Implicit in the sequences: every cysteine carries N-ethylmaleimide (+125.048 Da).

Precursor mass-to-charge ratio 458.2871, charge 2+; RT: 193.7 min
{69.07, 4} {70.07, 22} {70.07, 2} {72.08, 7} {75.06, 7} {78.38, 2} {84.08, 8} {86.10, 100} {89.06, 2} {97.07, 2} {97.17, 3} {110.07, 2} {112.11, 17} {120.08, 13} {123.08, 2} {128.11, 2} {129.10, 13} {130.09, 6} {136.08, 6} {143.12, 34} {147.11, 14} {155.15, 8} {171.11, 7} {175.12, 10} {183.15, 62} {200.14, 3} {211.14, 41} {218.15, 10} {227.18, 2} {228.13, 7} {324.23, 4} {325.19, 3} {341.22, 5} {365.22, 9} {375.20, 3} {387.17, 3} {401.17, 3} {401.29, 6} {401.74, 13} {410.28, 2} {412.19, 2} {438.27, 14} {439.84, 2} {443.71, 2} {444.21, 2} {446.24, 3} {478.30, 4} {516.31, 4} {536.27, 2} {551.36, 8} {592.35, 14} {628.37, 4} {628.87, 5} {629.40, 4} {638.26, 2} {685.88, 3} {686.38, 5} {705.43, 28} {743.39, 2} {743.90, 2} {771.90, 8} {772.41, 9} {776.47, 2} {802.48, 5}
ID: (+26)-LALNIFAK
How sure: fairly high, 85%
Modified residues: an acetaldehyde adduct on the N-terminus | Error: +0.8 ppm | Cleavages seen: 7 of 7 | Species: Drosophila melanogaster | Neutral mass: 914.560 Da
Ion assignments: 86.10: imm(L/I), 183.15: a2, 211.14: b2, 705.43: y6, 112.11: a1, 147.11: y1, 592.35: y5, 438.27: b4, 120.08: imm(F), 129.10: y1-18, 218.15: y2, 365.22: y3, 551.36: b5, 84.08: imm(K-17), 228.13: internal LN, 130.09: y1-17, 341.22: internal LNI, 478.30: y4, 324.23: b3, 375.20: internal NIF, 446.24: internal NIFA, 200.14: y2-18, 776.47: y7, 410.28: a4

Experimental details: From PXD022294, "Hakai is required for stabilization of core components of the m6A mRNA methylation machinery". Sample organism: Drosophila melanogaster. Sample details: strain: S2R+; material: cells; genotype: control knockdown (lacZ dsRNA). The protease used was trypsin. The fragmentation method was HCD, and the measurements were made on Q Exactive Plus.